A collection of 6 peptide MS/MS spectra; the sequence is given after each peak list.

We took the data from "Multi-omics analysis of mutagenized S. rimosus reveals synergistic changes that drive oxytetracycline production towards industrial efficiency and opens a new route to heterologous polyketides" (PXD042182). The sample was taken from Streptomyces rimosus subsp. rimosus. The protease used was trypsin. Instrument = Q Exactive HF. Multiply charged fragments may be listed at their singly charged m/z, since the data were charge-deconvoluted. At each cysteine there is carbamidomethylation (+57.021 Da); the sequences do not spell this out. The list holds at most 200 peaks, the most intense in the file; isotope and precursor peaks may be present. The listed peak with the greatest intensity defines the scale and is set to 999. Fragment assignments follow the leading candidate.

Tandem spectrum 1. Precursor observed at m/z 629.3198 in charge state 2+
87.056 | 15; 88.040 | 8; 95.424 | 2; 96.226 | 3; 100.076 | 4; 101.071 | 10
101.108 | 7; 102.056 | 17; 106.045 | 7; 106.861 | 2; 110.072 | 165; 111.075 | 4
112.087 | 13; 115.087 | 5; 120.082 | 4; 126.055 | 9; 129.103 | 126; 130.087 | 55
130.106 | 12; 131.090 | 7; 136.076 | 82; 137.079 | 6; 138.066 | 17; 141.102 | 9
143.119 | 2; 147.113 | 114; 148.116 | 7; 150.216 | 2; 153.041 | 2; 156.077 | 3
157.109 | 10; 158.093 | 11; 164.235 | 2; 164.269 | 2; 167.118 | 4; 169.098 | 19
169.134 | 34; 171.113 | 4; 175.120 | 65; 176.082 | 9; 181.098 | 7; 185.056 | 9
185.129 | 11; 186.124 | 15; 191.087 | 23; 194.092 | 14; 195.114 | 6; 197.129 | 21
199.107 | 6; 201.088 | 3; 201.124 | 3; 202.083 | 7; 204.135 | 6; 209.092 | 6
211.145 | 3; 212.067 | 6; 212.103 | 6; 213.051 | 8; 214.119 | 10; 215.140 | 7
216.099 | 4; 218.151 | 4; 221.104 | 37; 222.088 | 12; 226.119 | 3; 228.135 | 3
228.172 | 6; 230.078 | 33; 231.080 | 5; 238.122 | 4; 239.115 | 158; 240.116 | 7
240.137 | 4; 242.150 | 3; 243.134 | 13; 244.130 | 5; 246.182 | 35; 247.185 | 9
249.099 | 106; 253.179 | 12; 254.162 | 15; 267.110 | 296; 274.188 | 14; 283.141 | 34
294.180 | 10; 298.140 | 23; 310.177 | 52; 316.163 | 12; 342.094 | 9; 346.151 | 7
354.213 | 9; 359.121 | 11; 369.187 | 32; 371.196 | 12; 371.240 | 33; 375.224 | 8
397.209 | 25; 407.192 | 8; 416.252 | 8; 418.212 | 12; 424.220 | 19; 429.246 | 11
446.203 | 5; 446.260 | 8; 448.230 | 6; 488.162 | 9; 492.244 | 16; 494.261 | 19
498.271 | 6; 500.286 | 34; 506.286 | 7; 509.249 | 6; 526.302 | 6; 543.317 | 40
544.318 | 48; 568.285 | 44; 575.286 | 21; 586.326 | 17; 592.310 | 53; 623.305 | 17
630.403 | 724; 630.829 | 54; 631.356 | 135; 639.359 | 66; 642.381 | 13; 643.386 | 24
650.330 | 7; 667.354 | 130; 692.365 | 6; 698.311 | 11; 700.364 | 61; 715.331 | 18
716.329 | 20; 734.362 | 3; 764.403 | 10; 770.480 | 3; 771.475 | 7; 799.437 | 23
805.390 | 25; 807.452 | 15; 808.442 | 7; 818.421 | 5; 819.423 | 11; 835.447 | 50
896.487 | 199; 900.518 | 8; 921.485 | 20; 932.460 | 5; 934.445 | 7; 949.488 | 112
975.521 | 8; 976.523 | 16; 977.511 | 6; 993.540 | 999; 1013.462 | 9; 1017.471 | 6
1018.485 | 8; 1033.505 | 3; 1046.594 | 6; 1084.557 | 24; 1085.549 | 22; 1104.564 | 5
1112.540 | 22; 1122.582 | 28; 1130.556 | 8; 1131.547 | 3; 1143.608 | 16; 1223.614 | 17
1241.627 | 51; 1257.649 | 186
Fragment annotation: y1 +K 147.11 | y2 +V 246.18 | y3 +E 375.22 | y4 +A 446.26 | y5 +P 543.32 | y6 +V 642.38 | y7 +K 770.48 | b2 +DN 230.08 | b3 +E 359.12 | b4 +E 488.16 | b6 +KV 715.33 | y1-H2O 129.10 | y1-NH3 130.09 | y2-H2O 228.17 | b2-H2O 212.07 | b2-NH3 213.05 | b3-NH3 342.09 | a1 88.04 | a2 202.08 | imm N 87.06 | imm K 101.11 | imm E 102.06 | y1-H2O M+1 130.11 | y1-NH3 M+1 131.09 | y1 M+1 148.12 | b2 M+1 231.08 | y2 M+1 247.19
Top hit: DNEEKVPAEVK
Confidence: 90%
Could also be: none found
Bonds covered: 9 of 10
Residues the ladder does not order: D1-N2

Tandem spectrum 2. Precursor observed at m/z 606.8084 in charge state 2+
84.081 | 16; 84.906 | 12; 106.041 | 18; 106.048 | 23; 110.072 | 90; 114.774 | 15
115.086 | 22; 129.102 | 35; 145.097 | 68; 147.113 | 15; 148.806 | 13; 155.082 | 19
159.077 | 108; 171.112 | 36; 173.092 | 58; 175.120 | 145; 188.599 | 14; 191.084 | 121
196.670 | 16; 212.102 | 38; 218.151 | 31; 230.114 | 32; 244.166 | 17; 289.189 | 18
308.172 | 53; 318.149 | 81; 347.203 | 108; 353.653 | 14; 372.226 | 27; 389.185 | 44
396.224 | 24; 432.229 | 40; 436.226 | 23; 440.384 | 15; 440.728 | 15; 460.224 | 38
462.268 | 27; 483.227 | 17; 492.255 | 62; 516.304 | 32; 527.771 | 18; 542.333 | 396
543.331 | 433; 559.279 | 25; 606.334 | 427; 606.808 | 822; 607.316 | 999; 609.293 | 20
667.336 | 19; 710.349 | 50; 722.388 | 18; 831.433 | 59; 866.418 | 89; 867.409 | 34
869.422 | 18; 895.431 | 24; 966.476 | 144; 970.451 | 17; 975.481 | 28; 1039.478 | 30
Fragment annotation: y1 +R 175.12 | y3 +TA 347.20 | y5 +PD 559.28 | y10^2 492.26 | y11^2 +A 527.77 | b2 +SA 159.08 | b3 +A 230.11 | b10 866.42 | y9-NH3 869.42 | y10-NH3 966.48 | b3-H2O 212.10 | parent^2 606.81
Top hit: SAAPGGGRPDTAR
Confidence: 90%
Could also be: none found
Bonds covered: 5 of 12
Residues the ladder does not order: S1-A2, P4-R8, P9-D10, T11-A12

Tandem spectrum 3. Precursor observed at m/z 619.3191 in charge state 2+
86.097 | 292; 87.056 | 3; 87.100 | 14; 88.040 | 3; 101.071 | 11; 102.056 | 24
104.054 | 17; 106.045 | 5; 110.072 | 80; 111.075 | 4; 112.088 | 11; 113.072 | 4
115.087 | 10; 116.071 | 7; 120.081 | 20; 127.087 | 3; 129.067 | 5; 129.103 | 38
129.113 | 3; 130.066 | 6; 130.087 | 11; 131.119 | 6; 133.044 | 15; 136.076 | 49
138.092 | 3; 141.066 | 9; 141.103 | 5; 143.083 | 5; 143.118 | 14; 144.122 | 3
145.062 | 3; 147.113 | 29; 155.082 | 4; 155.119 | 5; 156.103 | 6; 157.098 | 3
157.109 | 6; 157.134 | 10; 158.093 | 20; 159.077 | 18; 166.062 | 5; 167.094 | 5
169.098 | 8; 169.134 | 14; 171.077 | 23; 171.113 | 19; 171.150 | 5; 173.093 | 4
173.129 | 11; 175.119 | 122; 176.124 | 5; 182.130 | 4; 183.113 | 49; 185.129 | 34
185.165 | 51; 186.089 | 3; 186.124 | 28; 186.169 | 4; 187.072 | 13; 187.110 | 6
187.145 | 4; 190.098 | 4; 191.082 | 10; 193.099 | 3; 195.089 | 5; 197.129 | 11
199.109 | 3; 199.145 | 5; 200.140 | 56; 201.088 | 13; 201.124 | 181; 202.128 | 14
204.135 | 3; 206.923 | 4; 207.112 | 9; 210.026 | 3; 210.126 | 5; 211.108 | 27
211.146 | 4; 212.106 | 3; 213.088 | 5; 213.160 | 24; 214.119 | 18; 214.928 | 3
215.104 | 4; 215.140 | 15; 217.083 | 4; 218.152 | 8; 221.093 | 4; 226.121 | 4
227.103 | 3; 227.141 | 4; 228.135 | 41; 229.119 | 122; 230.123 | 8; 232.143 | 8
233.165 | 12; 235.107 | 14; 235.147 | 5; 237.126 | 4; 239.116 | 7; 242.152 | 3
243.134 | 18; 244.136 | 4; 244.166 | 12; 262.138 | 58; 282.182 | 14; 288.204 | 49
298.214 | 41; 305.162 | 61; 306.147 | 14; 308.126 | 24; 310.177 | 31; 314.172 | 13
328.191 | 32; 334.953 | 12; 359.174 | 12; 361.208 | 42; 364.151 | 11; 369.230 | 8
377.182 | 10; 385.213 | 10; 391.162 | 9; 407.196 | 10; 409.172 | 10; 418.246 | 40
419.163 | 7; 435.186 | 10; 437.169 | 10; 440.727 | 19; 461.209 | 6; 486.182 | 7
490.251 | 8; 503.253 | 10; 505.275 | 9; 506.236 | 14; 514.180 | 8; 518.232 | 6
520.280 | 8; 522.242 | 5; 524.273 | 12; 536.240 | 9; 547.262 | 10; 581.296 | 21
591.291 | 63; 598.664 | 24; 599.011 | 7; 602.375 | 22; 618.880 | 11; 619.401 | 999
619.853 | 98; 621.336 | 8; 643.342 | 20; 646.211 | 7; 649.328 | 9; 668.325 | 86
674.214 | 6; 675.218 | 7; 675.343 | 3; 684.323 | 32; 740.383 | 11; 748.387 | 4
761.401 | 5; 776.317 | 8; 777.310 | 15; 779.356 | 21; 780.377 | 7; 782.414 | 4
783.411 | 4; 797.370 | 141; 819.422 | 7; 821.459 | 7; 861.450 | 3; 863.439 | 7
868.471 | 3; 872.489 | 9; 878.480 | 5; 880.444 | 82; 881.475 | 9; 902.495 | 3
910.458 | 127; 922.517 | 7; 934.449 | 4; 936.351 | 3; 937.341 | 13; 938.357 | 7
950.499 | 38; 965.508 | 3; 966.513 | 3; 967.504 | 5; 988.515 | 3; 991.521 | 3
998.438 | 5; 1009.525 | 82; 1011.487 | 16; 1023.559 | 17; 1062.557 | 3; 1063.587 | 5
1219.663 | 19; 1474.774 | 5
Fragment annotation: y1 +K 147.11 | y2 +D 262.14 | y3 +V 361.21 | y4 +Y 524.27 | y5 +G 581.30 | y6 +S 668.33 | y7 +E 797.37 | y8 +I 910.46 | y9 +V 1009.53 | b2 +EV 229.12 | b3 +V 328.19 | y1-H2O 129.10 | y1-NH3 130.09 | y7-H2O 779.36 | y9-H2O 991.52 | b2-H2O 211.11 | b3-H2O 310.18 | a1 102.06 | a2 201.12 | SG internal 145.06 | VV-CO internal 171.15 | VI-CO internal 185.17 | VD-CO internal 187.11 | GY-CO internal 193.10 | VV internal 199.15 | VI internal 213.16 | VD internal 215.10 | IE-CO internal 215.14 | ES internal 217.08 | GY internal 221.09 | IE internal 243.13 | SGY internal 308.13 | SGYV internal 407.20 | GYVD internal 435.19 | ESGY internal 437.17 | imm L/I 86.10 | imm D 88.04 | imm Y 136.08 | imm L/I M+1 87.10 | VI-CO internal M+1 186.17 | a2 M+1 202.13 | b2 M+1 230.12 | IE internal M+1 244.14
Top hit: EVVIESGYVDK
Confidence: 99%
Could also be: none found
Bonds covered: 9 of 10
Residues the ladder does not order: E1-V2

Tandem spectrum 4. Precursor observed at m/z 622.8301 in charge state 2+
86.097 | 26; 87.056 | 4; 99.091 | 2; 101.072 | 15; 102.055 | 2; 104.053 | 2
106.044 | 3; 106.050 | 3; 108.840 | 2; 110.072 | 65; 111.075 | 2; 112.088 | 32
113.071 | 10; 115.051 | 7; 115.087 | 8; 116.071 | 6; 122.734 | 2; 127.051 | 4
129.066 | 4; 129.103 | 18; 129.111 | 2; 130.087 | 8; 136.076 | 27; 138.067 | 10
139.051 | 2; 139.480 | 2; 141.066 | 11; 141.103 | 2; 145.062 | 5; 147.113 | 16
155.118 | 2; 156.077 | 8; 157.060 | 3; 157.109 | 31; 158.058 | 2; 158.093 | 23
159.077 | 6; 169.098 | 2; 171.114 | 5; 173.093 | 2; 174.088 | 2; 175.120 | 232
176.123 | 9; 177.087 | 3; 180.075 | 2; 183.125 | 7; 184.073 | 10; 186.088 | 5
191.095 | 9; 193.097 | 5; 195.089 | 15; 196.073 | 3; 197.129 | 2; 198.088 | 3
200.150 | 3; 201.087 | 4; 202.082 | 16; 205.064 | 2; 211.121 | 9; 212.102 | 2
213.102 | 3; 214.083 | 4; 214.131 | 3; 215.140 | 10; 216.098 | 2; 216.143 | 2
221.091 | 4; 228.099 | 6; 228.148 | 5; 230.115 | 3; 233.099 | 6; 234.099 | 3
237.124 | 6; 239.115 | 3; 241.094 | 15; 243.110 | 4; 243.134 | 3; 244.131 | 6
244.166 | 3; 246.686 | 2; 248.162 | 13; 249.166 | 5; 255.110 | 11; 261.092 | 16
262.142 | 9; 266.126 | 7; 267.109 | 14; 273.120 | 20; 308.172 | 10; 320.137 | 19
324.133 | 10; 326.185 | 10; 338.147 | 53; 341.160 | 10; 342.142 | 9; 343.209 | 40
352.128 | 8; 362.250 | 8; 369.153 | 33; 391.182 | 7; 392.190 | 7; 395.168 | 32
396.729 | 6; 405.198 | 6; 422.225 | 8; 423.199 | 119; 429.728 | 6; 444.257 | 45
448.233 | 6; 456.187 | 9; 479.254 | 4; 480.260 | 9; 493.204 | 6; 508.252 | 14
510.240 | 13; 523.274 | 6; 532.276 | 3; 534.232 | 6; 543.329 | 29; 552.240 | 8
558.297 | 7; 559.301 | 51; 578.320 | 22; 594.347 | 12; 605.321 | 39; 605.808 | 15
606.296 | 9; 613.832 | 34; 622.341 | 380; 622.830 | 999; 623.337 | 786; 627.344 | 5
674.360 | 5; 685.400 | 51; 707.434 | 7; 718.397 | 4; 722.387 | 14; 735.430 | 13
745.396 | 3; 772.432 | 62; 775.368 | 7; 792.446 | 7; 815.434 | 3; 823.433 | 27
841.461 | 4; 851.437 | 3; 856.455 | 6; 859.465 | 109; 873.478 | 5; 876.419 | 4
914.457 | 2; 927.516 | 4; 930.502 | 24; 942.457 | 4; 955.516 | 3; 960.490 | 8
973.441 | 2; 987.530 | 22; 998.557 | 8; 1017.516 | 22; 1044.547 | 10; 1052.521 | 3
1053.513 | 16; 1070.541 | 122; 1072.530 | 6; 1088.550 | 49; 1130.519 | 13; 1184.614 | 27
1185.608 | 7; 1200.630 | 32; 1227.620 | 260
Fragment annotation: y1 +R 175.12 | y6 722.39 | y7 +T 823.43 | y8 +H 960.49 | y9 +G 1017.52 | y10 +A 1088.55 | b2 +RA 228.15 | b4 +GH 422.23 | b5 +T 523.27 | b5^2 262.14 | b7 +VI 735.43 | b8 +G 792.45 | b8^2 396.73 | b9 +Y 955.52 | b10 +D 1070.54 | y1-H2O 157.11 | y1-NH3 158.09 | y2-NH3 273.12 | y4-NH3 493.20 | y5-NH3 606.30 | b2-NH3 211.12 | b4-NH3 405.20 | b6-NH3 605.32 | b7-NH3 718.40 | b10-H2O 1052.52 | b10-NH3 1053.51 | a2 200.15 | a7 707.43 | a9 927.52 | parent-H2O^2 613.83 | parent^2 622.83 | AGH internal 266.13 | imm L/I 86.10 | imm H 110.07 | imm R-NH3 112.09 | imm Y 136.08 | imm H M+1 111.08 | y1 M+1 176.12 | parent^2 M+1 623.34
Top hit: RAGHTVIGYDR
Confidence: 99%
Could also be: none found
Bonds covered: 9 of 10
Residues the ladder does not order: V6-I7

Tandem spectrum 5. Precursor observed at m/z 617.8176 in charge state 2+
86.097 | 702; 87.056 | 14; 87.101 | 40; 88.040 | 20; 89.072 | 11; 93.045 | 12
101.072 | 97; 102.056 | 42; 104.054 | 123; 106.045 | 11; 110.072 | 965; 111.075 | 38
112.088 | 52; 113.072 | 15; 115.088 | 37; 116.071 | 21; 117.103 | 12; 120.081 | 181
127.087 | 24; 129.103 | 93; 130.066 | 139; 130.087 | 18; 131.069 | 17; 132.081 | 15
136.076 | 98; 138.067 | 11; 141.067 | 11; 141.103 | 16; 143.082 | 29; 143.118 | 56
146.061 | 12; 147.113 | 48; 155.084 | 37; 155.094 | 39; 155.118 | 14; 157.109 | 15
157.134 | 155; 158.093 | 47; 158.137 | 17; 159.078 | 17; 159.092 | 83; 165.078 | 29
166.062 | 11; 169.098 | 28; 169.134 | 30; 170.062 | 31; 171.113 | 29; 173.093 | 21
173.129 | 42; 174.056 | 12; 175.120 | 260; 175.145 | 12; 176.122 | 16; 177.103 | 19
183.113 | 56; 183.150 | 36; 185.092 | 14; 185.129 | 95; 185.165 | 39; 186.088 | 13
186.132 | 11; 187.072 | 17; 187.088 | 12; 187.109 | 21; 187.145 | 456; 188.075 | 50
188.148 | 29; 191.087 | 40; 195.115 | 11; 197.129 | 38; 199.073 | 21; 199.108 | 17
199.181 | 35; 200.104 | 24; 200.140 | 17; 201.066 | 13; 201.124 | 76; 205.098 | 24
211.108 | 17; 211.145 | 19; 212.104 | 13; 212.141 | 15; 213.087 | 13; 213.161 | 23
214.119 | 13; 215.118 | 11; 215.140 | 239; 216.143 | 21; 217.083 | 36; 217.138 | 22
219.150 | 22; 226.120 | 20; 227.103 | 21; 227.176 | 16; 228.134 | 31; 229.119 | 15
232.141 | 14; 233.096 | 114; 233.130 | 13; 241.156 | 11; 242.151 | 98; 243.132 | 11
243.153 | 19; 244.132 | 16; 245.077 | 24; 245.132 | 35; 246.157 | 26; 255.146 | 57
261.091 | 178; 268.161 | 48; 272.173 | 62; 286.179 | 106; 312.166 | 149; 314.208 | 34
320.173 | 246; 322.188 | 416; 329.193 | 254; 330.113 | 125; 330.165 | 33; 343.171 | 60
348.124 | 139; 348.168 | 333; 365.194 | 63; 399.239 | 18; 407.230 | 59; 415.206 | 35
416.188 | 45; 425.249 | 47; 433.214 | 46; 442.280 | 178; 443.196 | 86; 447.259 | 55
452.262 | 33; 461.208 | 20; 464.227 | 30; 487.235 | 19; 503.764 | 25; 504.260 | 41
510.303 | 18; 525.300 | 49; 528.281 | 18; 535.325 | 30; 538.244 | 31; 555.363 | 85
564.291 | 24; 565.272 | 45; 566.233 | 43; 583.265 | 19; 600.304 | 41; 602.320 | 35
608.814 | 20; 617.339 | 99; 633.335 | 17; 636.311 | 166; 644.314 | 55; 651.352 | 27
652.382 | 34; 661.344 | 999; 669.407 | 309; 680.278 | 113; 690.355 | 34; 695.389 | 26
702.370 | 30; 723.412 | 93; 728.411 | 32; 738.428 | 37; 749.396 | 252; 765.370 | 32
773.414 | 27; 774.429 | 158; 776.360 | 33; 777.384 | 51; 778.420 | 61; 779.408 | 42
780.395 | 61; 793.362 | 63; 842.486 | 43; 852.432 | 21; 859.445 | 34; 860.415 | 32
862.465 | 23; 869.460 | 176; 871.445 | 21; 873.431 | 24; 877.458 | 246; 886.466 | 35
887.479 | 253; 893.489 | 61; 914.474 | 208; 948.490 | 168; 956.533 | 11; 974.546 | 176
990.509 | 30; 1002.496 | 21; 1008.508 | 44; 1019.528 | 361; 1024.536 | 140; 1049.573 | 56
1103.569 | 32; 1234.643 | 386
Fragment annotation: y1 +R 175.12 | y2 +A 246.16 | y5 +GFN 564.29 | y6 +P 661.34 | y7 +L 774.43 | y9 +SL 974.55 | b2 +ME 261.09 | b3 +S 348.12 | b4 +L 461.21 | y1-H2O 157.11 | y1-NH3 158.09 | y3-NH3 343.17 | y6-NH3 644.31 | y9-H2O 956.53 | b3-H2O 330.11 | b4-H2O 443.20 | a2 233.10 | a4 433.21 | parent-H2O^2 608.81 | SLL internal 314.21 | ESL internal 330.17 | PGFNA internal 487.24 | imm L/I 86.10 | imm N 87.06 | imm E 102.06 | imm M 104.05 | imm R-NH3 112.09 | imm F 120.08 | imm L/I M+1 87.10 | y1 M+1 176.12
Top hit: MESLLPGFNAR
Confidence: 99%
Could also be: none found
Bonds covered: 7 of 10
Residues the ladder does not order: M1-E2, G7-N9

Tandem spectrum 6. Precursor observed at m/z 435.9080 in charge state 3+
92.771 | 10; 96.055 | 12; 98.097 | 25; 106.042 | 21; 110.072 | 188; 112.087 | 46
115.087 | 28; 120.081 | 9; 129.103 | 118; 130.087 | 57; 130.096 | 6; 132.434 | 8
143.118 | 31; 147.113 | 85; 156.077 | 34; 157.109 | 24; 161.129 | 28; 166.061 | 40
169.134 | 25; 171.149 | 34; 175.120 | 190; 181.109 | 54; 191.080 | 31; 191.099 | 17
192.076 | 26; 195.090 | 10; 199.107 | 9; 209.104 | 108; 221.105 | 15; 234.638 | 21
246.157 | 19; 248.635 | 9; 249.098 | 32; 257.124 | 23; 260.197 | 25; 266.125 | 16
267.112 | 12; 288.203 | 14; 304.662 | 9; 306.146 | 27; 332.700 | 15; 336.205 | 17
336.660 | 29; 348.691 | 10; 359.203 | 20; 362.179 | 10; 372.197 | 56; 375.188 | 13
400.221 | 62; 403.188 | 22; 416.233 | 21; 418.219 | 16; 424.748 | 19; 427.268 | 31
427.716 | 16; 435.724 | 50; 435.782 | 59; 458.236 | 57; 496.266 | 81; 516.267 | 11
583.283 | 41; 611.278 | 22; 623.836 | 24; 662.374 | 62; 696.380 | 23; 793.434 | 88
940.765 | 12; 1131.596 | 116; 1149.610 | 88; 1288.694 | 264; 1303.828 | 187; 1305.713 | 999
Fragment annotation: y1 +R 175.12 | y4 +PAD 458.24 | y10 1149.61 | b3 +RTT 359.20 | b4 +H 496.27 | b4^2 248.64 | b7^2 +PVR 424.75 | b10 +PAD 1131.60 | y1-H2O 157.11 | y4-NH3^2 221.11 | y6-NH3 696.38 | y6-NH3^2 348.69 | y7-NH3 793.43 | y9-NH3^2 516.27 | b7-NH3^2 416.23 | parent 1305.71 | imm H 110.07 | imm R-NH3 112.09
Top hit: RTTHPVRPADR
Confidence: 95%
Could also be: none found
Bonds covered: 5 of 10
Residues the ladder does not order: P5-R7, P8-D10